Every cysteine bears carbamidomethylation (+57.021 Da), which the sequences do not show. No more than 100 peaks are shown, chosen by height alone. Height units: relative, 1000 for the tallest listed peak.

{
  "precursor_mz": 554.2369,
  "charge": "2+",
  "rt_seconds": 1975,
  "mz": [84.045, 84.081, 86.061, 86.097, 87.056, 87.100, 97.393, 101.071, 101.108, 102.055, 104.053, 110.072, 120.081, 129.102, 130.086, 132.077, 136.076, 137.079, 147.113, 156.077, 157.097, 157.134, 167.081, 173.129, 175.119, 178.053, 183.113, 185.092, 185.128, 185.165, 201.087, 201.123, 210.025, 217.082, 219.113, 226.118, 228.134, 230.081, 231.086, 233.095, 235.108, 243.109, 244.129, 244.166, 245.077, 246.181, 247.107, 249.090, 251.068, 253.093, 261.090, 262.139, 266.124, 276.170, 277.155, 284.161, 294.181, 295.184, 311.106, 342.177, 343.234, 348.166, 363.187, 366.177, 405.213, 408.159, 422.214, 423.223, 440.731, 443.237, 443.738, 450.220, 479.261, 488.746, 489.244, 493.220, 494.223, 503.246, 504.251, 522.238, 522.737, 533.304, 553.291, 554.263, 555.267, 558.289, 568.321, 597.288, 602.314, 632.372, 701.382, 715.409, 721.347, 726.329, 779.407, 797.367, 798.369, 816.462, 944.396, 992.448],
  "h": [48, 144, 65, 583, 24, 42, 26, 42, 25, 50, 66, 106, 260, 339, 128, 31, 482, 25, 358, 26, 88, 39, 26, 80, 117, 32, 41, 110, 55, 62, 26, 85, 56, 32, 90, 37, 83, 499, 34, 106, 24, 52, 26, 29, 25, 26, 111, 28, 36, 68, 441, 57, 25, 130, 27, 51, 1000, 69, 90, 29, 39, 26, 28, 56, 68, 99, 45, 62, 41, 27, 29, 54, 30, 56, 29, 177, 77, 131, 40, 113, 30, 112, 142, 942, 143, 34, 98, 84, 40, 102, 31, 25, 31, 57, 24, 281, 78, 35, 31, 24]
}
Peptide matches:
#1 YM[+15.9949]AEFSTDK - 99%
PTMs: oxidation on M2
Calculated mass: 1106.4590 Da
Matched intensity: 28%
Bond coverage: 8 of 8
Fragment matches: y1 at 147.11, y2 at 262.14, y3 at 363.19, y4 at 450.22, y5 at 597.29, y6 at 726.33, y7 at 797.37, y8 at 944.40, b2 at 311.11, y1-18 at 129.10, y1-17 at 130.09, y2-18 at 244.13, b2-64 at 247.11, p-64^2 at 522.24, imm. E-18 at 84.05, imm. K-17 at 84.08, imm. K at 101.11, imm. E at 102.06, imm. M at 104.05, imm. F at 120.08, imm. Y at 136.08, imm. Y 13C at 137.08, p-64^2 13C at 522.74, y7 13C at 798.37

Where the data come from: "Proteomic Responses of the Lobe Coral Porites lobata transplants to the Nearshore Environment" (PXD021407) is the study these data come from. Organism of origin: Porites lobata. Recorded for this sample: material: coral fragment; extract: host S9 post-mitochondrial protein fraction, tryptic digest. Digestion of the proteins employed trypsin. Recorded with HCD fragmentation (instrument: Q Exactive).